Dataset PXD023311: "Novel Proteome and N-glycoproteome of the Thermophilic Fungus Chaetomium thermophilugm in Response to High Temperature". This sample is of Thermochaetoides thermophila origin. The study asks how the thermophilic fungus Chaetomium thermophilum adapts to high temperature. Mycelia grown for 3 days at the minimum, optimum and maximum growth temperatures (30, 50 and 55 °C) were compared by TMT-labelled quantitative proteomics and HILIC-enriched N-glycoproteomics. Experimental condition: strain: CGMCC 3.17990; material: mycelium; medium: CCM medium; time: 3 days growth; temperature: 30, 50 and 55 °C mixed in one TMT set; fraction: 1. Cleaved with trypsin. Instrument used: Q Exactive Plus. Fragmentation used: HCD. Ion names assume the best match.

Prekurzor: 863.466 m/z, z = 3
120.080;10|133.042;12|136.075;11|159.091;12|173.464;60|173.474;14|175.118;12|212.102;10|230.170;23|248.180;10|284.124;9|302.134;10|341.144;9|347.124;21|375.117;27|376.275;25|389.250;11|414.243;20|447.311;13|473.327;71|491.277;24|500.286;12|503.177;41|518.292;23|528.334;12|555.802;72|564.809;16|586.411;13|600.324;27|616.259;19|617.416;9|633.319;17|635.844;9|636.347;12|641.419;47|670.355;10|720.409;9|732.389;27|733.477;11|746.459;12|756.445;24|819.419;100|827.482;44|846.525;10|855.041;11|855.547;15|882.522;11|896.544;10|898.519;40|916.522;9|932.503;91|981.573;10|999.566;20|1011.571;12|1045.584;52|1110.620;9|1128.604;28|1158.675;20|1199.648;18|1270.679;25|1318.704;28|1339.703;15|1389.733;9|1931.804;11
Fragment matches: 175.12 [y1], 389.25 [y3], 518.29 [y4], 633.32 [y5], 732.39 [y6], 819.42 [y7], 932.50 [y8], 1045.58 [y9], 1158.68 [y10], 1318.70 [y11], 1389.73 [y12], 528.33 [b3], 641.42 [b4], 756.45 [b5], 827.48 [b6], 898.52 [b7], 999.57 [b8], 1128.60 [b9], 1199.65 [b10], 1270.68 [b11], 500.29 [y4-H2O], 284.12 [int ATE-H2O], 302.13 [int ATE], 133.04 [C(cam) immonium], 230.17 [whole tag]
Interpretation: [TMT6plex]-INAIN[Deamidated]AATEAAC[Carbamidomethyl]LILSVDETIR (secure, 99%)
PTMs: a TMT 6/10/11-plex tag on the N-terminus, deamidation on N5 and carbamidomethylation on C12 | Molecular formula: C108[13C]4H191N28[15N]O38S | Calculated mass: 2587.3730 Da | Bonds covered: 18 of 21 | Taxon: Chaetomium thermophilum | Neutral mass: 2587.376 Da | Order not shown by the fragments: I1-A3, T20-I21